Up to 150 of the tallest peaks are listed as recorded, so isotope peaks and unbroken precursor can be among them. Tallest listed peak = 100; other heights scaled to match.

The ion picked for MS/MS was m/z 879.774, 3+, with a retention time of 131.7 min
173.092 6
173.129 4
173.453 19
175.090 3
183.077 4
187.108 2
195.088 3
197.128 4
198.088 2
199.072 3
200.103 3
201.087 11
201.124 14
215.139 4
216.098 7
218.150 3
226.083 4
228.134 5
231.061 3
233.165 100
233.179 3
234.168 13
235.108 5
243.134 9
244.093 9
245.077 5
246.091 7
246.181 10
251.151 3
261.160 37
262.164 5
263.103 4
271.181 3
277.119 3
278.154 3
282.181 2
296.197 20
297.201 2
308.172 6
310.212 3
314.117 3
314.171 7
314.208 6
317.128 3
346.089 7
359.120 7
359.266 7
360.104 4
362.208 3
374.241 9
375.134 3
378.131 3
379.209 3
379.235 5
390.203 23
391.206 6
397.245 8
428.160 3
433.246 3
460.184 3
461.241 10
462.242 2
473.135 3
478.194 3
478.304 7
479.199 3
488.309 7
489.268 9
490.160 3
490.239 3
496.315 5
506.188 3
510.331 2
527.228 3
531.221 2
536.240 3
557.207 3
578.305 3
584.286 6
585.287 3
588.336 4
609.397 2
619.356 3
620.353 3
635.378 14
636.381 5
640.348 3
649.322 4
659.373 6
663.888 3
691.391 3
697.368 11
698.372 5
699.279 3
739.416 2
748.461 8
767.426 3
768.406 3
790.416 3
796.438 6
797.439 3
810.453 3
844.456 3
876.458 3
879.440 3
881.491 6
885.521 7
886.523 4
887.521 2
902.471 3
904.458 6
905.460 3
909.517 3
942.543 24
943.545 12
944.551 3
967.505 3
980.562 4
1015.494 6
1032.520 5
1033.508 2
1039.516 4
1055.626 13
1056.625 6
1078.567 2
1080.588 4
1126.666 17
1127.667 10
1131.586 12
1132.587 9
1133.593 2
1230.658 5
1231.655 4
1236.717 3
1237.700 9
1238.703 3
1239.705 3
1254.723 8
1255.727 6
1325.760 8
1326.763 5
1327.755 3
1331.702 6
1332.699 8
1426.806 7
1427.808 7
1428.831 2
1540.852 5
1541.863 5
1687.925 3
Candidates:
* FIEAMNEDFNTAQALGHIFELVK: very strong, 99%
Mods: none
Chemical formula: C120H181N29O36S
Share of listed intensity explained: 59%
Backbone bonds with an ion: 17 of 22
Observed mass: 2636.300 Da
Assigned peaks: 246.181 y2+ +VK, 359.266 y3+ +L, 488.309 y4+ +E, 635.378 y5+ +F, 748.461 y6+ +I, 885.521 y7+ +H, 942.543 y8+ +G, 1055.626 y9+ +L, 1126.666 y10+ +A, 1254.723 y11+ +Q, 1325.760 y12+ +A, 1426.806 y13+ +T, 1540.852 y14+ +N, 1687.925 y15+ +F, 844.456 y15++, 261.160 b2+ +FI, 390.203 b3+ +E, 461.241 b4+ +A, 1236.717 y11-H2O+, 1237.700 y11-NH3+, 619.356 y11-NH3++, 233.165 a2+, 362.208 a3+, 433.246 a4+, 173.092 int TA, 183.077 int EA-H2O, 195.088 int GH, 198.088 int NT-H2O, 200.103 int AQ, 201.087 int EA, 215.139 int IE-CO, 216.098 int NT, 226.083 int NE-H2O, 235.108 int DF-CO, 243.134 int IE, 244.093 int NE, 245.077 int ED, 246.091 int MN, 251.151 int HI, 263.103 int DF, 277.119 int FE, 308.172 int LGH, 314.171 int IEA, 317.128 int AMN, 359.120 int NED, 375.134 int MNE, 379.209 int ALGH, 478.194 int DFNT, 490.160 int MNED, 506.188 int NEDF, 234.168 a2+ M+1, 262.164 b2+ M+1, 391.206 b3+ M+1, 462.242 b4+ M+1, 636.381 y5+ M+1, 886.523 y7+ M+1, 887.521 y7+ M+2, 943.545 y8+ M+1, 944.551 y8+ M+2, 1056.625 y9+ M+1, 1127.667 y10+ M+1, 1238.703 y11-NH3+ M+1, 1239.705 y11-NH3+ M+2, 1255.727 y11+ M+1, 1326.763 y12+ M+1, 1427.808 y13+ M+1, 1541.863 y14+ M+1
Probably mixed in: ISILTVVQNMAVDGVAK, 2+, precursor 879.50. Ions: 201.124 b2+, 218.150 y2+, 314.208 b3+, 374.241 y4+, 489.268 y5+, 588.336 y6+, 659.373 y7+, 790.416 y8+, 904.458 y9+, 1032.520 y10+, 1131.586 y11+, 1230.658 y12+, 1331.702 y13+

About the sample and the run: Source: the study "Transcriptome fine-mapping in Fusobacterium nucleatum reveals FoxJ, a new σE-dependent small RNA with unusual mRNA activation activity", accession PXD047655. The biological source of the sample is Fusobacterium nucleatum subsp. nucleatum ATCC 23726. enzyme=trypsin. Recorded with HCD fragmentation (instrument: Orbitrap Fusion).